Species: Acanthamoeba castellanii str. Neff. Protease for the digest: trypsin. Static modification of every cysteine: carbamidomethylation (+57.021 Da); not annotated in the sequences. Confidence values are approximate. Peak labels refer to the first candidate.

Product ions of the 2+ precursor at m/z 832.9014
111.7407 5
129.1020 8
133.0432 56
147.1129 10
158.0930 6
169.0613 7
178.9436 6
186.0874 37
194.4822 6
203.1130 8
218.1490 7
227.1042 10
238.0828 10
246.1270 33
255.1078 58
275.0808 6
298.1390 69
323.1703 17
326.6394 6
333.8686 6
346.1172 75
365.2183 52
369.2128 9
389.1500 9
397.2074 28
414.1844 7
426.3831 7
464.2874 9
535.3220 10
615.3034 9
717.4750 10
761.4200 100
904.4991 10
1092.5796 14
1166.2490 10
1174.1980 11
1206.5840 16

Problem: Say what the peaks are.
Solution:
mz,ion
129.10,y1-H2O
133.04,imm(C(cam))
147.11,y1
158.09,a2
169.06,b2-NH3
186.09,b2
218.15,y2
227.10,internal PE
275.08,internal NC
298.14,internal APE
346.12,b3
365.22,y3
389.15,internal CID
397.21,internal PEAV
464.29,y4
535.32,y5
761.42,y7

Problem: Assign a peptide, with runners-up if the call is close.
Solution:
1) ANCIDSTAAPEAVFAK (99%)

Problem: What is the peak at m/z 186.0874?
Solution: At m/z 186.0874 the ion is b2, which denotes the first 2 residues (AN), charge 1+.